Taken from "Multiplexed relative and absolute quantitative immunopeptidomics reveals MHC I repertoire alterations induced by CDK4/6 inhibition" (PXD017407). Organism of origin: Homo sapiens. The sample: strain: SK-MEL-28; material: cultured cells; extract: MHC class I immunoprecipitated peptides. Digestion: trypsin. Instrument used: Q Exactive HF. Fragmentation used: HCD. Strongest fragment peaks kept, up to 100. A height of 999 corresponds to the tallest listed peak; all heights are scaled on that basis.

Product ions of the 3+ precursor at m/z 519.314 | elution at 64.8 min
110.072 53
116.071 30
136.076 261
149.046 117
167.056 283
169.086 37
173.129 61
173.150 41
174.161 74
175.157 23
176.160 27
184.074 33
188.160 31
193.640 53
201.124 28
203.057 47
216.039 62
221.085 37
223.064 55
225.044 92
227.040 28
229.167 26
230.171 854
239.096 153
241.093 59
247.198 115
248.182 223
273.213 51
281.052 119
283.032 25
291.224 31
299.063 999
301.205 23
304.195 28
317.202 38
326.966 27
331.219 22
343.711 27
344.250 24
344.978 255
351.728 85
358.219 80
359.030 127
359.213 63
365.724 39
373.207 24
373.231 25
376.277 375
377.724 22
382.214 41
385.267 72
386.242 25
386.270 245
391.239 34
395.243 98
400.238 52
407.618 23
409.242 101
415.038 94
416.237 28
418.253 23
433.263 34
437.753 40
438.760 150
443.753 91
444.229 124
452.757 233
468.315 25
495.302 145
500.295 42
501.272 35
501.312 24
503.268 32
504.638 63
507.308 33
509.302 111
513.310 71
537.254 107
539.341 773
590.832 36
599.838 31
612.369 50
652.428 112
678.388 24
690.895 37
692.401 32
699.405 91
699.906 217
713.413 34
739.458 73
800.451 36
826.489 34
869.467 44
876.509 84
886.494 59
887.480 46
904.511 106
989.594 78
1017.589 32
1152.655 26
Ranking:
- (tmt)-HSITVHIYK(tmt) (prob. 35%)
- none of these (prob. 65%)
Marked peaks: imm(H) = 110.072, imm(Y) = 136.076, cleaved tag = 230.171, y1 = 376.277, y4++ = 395.243, b6-H2O++ = 443.753, b6++ = 452.757, y6++ = 495.302, b7-H2O++ = 500.295, b7++ = 509.302, prec-H2O+++ = 513.310, y2 = 539.341, b8++ = 590.832, y3 = 652.428, b6-H2O = 886.494, b6 = 904.511, y6 = 989.594, b7 = 1017.589